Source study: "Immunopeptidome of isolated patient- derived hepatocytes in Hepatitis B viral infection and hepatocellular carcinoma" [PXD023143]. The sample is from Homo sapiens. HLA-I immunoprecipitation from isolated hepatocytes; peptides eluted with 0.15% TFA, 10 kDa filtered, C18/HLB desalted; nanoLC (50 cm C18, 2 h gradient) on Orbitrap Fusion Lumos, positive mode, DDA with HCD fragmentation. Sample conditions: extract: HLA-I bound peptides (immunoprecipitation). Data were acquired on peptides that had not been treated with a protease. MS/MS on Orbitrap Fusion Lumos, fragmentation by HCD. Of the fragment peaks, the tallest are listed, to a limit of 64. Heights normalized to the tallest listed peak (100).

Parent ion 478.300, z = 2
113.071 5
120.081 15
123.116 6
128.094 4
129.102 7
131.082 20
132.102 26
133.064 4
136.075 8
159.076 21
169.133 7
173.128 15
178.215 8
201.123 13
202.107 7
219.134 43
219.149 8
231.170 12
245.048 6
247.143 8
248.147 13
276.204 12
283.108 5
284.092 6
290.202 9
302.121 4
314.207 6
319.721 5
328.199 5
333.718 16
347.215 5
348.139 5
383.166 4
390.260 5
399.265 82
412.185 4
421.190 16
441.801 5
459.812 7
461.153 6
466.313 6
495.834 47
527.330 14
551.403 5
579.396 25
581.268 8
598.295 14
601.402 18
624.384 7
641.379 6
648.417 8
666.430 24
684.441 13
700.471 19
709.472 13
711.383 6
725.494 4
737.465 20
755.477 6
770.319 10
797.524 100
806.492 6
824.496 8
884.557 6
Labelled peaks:
  132.102 y(1) +L
  219.134 y(2) +S
  601.402 y(5) +RLL
  700.471 y(6) +V
  797.524 y(7) +P
  399.265 y(7) 2+
  884.557 y(8) +S
  159.076 b(2) +AS
  624.384 b(6)
  737.465 b(7) +L
  824.496 b(8) +S
  201.123 y(2)-H2O
  314.207 y(3)-H2O
  390.260 y(7)-H2O 2+
  806.492 b(8)-H2O
  131.082 a(2)
  709.472 a(7)
  466.313 internal-PVRL
  579.396 internal-PVRLL
  666.430 internal-PVRLLS
Peptide: ASPVRLLSL
ID confidence: confident, 99%
Molecular formula: C43H78N12O12
Calculated monoisotopic mass: 954.5862 Da
Matched intensity: 55%